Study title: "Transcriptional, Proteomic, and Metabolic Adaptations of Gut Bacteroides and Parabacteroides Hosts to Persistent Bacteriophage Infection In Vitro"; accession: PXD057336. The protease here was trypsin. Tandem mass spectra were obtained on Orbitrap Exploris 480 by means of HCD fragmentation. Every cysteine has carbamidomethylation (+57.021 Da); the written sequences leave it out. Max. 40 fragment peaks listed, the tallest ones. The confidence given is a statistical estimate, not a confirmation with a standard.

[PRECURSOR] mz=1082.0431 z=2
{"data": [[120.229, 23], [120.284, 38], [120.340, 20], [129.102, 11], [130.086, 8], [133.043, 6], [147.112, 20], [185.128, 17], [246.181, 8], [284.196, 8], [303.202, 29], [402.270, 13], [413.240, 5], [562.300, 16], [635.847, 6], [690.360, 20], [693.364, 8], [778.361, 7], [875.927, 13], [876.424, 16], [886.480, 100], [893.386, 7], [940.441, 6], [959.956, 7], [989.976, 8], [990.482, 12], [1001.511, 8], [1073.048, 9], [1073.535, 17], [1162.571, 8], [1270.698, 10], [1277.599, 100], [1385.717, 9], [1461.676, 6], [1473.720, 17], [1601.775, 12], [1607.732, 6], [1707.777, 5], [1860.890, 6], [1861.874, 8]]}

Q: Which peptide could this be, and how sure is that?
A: IAVESYDDRIDPVGACVGVK
Posterior probability: 0.99

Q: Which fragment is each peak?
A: y(1)-H2O+ 129.102; y(1)-NH3+ 130.086; C(cam) immonium 133.043; y(1)+ 147.112; b(2)+ 185.128; y(2)+ 246.181; b(3)+ 284.196; y(3)+ 303.202; y(4)+ 402.270; b(4)+ 413.240; y(5)+ 562.300; y(12)++ 635.847; y(7)+ 690.360; y(13)++ 693.364; b(7)+ 778.361; y(16)++ 875.927; y(16)++ M+1 876.424; y(9)+ 886.480; b(8)+ 893.386; y(17)++ 940.441; y(18)++ 989.976; y(18)++ M+1 990.482; y(10)+ 1001.511; parent-NH3++ 1073.535; b(10)+ 1162.571; y(12)+ 1270.698; b(11)+ 1277.599; y(13)+ 1385.717; b(13)+ 1473.720; b(15)+ 1601.775; b(17)+ 1860.890; y(17)-H2O+ 1861.874

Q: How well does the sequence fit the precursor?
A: Compared with the calculated m/z (1082.0412), the error amounts to +1.8 ppm.